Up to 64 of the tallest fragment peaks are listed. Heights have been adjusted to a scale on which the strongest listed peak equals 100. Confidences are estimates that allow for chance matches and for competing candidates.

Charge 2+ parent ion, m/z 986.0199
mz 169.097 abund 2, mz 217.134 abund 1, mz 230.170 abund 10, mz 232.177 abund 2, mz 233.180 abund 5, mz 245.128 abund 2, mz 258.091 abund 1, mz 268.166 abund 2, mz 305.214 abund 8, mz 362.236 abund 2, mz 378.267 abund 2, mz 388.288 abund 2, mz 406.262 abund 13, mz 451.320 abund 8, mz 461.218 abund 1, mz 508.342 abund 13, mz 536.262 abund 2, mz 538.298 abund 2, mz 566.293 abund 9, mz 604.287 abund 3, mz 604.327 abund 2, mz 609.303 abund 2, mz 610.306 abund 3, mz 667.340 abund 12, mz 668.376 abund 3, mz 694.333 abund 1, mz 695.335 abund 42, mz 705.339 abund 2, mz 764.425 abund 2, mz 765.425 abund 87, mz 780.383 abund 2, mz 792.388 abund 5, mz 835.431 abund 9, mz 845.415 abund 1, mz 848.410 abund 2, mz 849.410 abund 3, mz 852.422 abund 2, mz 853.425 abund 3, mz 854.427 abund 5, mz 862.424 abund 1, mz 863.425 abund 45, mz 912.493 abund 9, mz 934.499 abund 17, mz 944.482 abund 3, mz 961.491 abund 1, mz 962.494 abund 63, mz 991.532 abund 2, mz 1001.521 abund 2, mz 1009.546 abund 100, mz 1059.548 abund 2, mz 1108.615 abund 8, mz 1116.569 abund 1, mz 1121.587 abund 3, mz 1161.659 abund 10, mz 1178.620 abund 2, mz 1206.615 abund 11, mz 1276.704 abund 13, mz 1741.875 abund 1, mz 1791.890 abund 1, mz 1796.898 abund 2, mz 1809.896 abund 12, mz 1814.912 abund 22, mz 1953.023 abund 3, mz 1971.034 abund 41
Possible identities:
1) (tmtpro)-TC(cam)EPAVPFPC(cam)GK(tmtpro) (0.99)
PTMs: a TMTpro tag on the N-terminus, carbamidomethylation on C2, carbamidomethylation on C10 and a TMTpro tag on K12
Chemical formula: C75[13C]14H141N17[15N]4O24S2
Intensity explained: 82%
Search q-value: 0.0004
From protein: Coagulation factor IX (LOC103058462, A0A9F2QY53)
Location: 162-173
Organism: Python bivittatus
Assigned peaks:
451.32,y1
508.34,y2
668.38,y3
765.43,y4
912.49,y5
1009.55,y6
1108.62,y7
1276.70,y9
406.26,b1
566.29,b2
695.34,b3
792.39,b4
863.43,b5
962.49,b6
1059.55,b7
1206.62,b8
845.42,b5-H2O
944.48,b6-H2O
378.27,a1
538.30,a2
667.34,a3
835.43,a5
934.50,a6
1178.62,a8
1971.03,precursor
169.10,internal PA
217.13,internal PF-CO
245.13,internal PF
258.09,internal PC(cam)
268.17,internal PAV
305.21,cleaved tag

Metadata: The analysed material came from Python bivittatus. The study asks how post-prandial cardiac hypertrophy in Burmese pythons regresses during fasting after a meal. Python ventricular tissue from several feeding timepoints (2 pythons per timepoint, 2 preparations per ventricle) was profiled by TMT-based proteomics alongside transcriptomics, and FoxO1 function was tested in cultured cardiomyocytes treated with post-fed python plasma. Sample details: material: heart ventricle tissue; mixed: pooled feeding timepoints (TMT multiplex). The digestion used trypsin. The instrument used was Q Exactive HF-X. Fragment peaks have been charge-reduced to 1+ wherever their charge could be determined.